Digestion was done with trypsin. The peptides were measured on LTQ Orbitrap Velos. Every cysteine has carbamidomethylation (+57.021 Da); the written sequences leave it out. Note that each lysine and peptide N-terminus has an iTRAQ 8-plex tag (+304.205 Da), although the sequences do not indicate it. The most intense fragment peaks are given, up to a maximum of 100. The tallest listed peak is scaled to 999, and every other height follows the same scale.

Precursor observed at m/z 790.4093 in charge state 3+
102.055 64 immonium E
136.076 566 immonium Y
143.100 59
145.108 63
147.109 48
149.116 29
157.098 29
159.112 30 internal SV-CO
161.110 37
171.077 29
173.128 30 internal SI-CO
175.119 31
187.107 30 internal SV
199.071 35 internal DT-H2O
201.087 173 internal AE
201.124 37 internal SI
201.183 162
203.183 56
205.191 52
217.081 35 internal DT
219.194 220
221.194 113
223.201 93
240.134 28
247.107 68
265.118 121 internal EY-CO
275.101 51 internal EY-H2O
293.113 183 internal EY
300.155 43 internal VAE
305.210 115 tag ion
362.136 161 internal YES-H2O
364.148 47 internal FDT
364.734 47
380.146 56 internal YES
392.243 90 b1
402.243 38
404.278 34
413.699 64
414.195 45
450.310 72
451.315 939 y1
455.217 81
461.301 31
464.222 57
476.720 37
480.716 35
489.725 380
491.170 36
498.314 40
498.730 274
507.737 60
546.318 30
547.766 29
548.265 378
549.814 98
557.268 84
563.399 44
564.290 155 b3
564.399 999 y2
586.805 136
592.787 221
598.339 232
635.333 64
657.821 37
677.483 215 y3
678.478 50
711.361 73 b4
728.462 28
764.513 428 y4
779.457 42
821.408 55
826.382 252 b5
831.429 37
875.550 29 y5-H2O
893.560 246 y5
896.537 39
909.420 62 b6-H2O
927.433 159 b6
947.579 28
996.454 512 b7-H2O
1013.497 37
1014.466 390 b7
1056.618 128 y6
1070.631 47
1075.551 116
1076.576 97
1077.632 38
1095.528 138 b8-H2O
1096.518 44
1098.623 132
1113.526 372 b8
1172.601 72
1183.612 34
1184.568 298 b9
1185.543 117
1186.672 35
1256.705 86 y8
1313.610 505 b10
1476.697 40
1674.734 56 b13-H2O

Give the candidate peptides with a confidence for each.
SGDFDTSVAEYESILK (confident, 99%)

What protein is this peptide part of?
B12-binding domain-containing protein (PTTT1_LOCUS54010, A0A8J9X9D2), residues 291 to 306.

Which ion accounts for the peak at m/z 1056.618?
Identity of m/z 1056.618: y6 - the last 6 residues (YESILK), charge 1+.

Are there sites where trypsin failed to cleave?
None present.